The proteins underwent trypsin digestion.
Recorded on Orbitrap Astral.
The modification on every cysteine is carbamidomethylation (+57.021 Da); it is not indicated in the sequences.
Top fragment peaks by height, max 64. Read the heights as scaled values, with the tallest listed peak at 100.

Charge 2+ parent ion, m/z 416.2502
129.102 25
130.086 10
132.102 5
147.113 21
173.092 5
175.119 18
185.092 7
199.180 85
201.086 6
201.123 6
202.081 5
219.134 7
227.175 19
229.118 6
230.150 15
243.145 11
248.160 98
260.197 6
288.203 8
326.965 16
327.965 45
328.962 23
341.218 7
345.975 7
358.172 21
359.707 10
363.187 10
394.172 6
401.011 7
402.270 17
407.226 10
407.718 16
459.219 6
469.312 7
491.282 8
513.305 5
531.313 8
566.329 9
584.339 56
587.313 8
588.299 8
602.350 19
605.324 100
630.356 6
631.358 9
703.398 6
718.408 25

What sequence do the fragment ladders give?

The precursor is at m/z 416.2502, its charge is 2+, and its neutral mass is 830.486 Da.

y ions, from the C-terminus, starting at water plus a proton (19.018):
y1 147.113: +128.095 = K
y2 248.160: +101.047 = T
y3 363.187: +115.027 = D
y4 491.282: +128.095 = K
y5 605.324: +114.042 = N
y6 718.408: +113.084 = L/I
Remainder from the last y ion to MH+: 113.09 = L/I

b series, N-terminal end first, starting from the mass of a proton (1.007):
b2 227.175: +226.168 = tentatively L/I + L/I
b3 341.218: +114.043 = N
b4 469.312: +128.094 = K
b5 584.339: +115.027 = D
The gap from the last b ion to the whole peptide (MH+, less water) is 229.14, which corresponds to a gap that fits K + T (order open)

The spectrum matches LINKDTK, whose calculated mass is 830.486 Da. Telling L from I takes more than these masses.

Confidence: firm
Assignments:
y1 147.113
y2 248.160
y3 363.187
y4 491.282
y5 605.324
y6 718.408
y6 2+ 359.707
b2 227.175
b3 341.218
b4 469.312
b5 584.339
y1-H2O 129.102
y1-NH3 130.086
y2-H2O 230.150
y5-H2O 587.313
y5-NH3 588.299
b5-H2O 566.329
a2 199.180
int(NK) 243.145
int(NKD) 358.172
int(NKDT) 459.219